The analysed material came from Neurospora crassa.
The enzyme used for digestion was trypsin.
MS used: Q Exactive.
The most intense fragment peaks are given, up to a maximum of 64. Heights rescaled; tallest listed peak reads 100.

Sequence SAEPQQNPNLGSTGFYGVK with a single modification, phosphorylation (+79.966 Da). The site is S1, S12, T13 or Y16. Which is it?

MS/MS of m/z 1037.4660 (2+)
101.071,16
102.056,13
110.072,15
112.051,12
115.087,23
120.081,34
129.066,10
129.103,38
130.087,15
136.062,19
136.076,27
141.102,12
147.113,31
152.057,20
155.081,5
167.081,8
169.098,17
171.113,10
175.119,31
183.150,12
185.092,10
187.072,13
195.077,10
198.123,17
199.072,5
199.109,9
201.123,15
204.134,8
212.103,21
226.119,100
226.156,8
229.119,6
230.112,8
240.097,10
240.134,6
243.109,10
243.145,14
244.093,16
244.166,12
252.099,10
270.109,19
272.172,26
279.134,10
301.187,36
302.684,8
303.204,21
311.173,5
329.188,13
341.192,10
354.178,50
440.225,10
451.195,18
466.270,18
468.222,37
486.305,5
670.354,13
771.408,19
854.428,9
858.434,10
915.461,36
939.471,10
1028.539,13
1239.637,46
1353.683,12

The position is S1, as in S[+79.9663]AEPQQNPNLGSTGFYGVK. Take y9 at 915.461, y10 at 1028.539 and y12 at 1239.637: this evidence fits S1 and not S12. With the modification on S1 there is a fit to y7 at 771.408, y9 at 915.461 and y12 at 1239.637; with it on T13 there is not. Placement on S1 fits y7 at 771.408, y9 at 915.461 and y12 at 1239.637; placement on Y16 does not.

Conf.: 99%
What each peak is:
  354.18 PQQ internal
  1239.64 y12
  129.10 y1-H2O
  468.22 PQQN internal
  915.46 y9
  120.08 imm. F
  147.11 y1
  136.08 imm. Y
  303.20 y3
  771.41 y7
  270.11 b3-H3PO4
  466.27 y4
  101.07 imm. Q
  130.09 y1-NH3
  670.35 y6
  102.06 imm. E
  1028.54 y10
  1353.68 y13
  858.43 y8